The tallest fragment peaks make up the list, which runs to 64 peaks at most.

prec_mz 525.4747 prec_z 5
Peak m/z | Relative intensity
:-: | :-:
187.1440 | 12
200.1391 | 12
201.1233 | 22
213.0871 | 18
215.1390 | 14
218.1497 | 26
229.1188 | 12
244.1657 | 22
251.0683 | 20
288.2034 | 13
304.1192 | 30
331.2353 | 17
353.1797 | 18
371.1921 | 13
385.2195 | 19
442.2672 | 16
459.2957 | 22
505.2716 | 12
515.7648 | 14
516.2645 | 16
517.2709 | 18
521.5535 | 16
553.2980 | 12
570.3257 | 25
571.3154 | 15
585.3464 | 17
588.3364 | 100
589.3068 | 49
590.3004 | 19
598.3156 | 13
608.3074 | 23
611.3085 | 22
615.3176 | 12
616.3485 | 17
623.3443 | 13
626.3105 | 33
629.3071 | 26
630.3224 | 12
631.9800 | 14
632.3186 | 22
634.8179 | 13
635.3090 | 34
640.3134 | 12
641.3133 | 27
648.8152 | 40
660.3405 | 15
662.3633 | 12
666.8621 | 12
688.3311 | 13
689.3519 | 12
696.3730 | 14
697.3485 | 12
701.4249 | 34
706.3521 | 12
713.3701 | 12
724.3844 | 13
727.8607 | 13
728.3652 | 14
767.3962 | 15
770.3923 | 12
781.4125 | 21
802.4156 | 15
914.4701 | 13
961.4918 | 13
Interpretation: KGPEEFKVDEHPKPDSTIEQLAK picked at isotope +1
How sure: 90%
Other possibilities: -
Mods: none; Elemental formula: C116H184N30O39; Monoisotopic mass: 2621.3337 Da; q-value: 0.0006; Precursor neutral mass: 2622.337 Da (M+1 peak)
What each peak is:
200.1391	y2-H2O
201.1233	y2-NH3
218.1497	y2
331.2353	y3
353.1797	internal IEQ-H2O
371.1921	internal IEQ
442.2672	y4-NH3
459.2957	y4
515.7648	b9²⁺
516.2645	b9²⁺ isotope
570.3257	y5-H2O
571.3154	y5-NH3
588.3364	y5
640.3134	b11-NH3²⁺
641.3133	b17³⁺
648.8152	b11²⁺
660.3405	a6
688.3311	b6
697.3485	b12²⁺
701.4249	y6
802.4156	b21³⁺

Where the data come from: The sample analysed here came from Pocillopora acuta. Sample details: material: whole larvae (pool of 10); time: planula larva. Protease: trypsin. These are HCD spectra acquired on Q Exactive HF.